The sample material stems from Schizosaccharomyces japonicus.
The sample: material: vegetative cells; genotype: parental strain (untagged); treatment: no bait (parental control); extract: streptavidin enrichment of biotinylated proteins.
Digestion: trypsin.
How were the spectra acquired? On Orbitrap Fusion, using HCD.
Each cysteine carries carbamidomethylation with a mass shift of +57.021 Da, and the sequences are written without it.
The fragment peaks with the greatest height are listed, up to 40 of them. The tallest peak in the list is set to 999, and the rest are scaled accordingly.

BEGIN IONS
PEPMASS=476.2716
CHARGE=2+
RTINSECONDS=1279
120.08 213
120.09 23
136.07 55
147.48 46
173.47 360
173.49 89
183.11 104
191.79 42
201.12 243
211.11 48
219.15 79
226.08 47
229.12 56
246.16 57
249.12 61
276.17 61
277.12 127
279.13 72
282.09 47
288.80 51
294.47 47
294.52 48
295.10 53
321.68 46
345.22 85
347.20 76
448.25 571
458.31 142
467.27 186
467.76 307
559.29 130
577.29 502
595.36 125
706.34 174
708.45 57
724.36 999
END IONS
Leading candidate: QDIHLVAR
How sure: 0.99
Also possible: none found
Molecular formula: C41H70N14O12
Precursor mass error: -1.2 ppm
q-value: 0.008
From protein: Fatty acid synthase subunit beta (fas1, B6K5Y1)
Protein positions: 69-76
Protein's organism: Schizosaccharomyces japonicus
Neutral mass: 950.529 Da
Labelled peaks:
b2-H2O: 226.08
y2: 246.16
y3: 345.22
y4: 458.31
parent-H2O^2: 467.27
parent-NH3^2: 467.76
y5: 595.36
y6: 708.45